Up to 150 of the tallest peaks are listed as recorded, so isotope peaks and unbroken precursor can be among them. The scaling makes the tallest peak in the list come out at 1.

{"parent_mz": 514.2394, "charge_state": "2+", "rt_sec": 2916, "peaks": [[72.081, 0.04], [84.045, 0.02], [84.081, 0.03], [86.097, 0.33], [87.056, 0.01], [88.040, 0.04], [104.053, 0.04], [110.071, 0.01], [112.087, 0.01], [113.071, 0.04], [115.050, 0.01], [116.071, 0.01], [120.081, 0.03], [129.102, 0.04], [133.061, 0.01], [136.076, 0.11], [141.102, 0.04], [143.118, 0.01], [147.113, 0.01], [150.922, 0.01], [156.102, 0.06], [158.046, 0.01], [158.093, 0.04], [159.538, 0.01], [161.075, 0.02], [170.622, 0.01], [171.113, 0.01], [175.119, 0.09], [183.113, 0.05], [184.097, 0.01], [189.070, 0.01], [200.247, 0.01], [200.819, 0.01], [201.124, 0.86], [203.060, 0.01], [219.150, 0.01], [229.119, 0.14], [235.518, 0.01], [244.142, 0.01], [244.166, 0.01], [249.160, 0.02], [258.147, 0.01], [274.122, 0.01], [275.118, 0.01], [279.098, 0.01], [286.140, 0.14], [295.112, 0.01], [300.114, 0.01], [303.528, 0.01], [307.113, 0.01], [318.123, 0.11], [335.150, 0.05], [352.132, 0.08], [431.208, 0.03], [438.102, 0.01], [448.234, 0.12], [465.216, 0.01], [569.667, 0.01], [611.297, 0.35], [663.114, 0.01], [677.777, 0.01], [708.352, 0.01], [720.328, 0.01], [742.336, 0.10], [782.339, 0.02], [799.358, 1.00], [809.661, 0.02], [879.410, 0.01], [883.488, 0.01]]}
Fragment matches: 86.097 imm L/I | 88.040 a1 | 104.053 imm M | 112.087 imm R-17 | 136.076 imm Y | 143.118 int IG-28 | 158.093 y1-17 | 161.075 int GM-28 | 171.113 int IG | 175.119 y1 | 189.070 int GM | 201.124 a2 | 229.119 b2 | 258.147 a3 | 274.122 int IC(cam) | 286.140 b3 | 295.112 int MY | 318.123 y2-17 | 335.150 y2 | 352.132 int GMY | 431.208 y3-17 | 448.234 y3 | 465.216 int IGMY | 611.297 y4 | 742.336 y5 | 782.339 y6-17 | 799.358 y6
Hits: {"DIGMYIC(cam)R": "99%"}
Chemical formula: C43H70N12O13S2
Explained intensity: 86%
Bond coverage: 6 of 7
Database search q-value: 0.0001

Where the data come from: Sample source (organism): Schistosoma mansoni. Experimental condition: material: esophageal fragment; time: adult, 45 days after mouse infection. Protease: trypsin.